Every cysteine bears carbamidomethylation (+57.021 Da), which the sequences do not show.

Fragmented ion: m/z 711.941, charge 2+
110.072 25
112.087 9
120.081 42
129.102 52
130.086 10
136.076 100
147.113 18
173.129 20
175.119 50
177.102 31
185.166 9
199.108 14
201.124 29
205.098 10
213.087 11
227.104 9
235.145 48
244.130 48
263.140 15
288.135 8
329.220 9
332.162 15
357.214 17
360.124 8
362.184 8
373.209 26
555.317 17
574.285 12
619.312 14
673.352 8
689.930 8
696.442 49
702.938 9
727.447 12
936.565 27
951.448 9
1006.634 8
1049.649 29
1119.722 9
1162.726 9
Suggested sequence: SGVILTRPPLLTR (prob. 0.90)
Mods: none
Share of listed intensity explained: 31%
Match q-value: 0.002
From protein: Large ribosomal subunit protein mL46 (mrpl17, Q7S1Z3)
Neutral mass: 1421.867 Da
Residues the ladder does not order: S1-V3, L5-R7, P8-T12
Annotated peaks: 112.087 (imm. R-NH3), 175.119 (y(1)), 244.130 (b(3)), 329.220 (a(4)), 357.214 (b(4)), 696.442 (y(6)), 702.938 (parent-H2O²⁺), 727.447 (b(7)), 936.565 (y(8)-NH3), 1049.649 (y(9)-NH3), 1162.726 (y(10)-NH3)

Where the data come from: The origin of the sample is Neurospora crassa. Cleaved with trypsin. MS instrument: Q Exactive.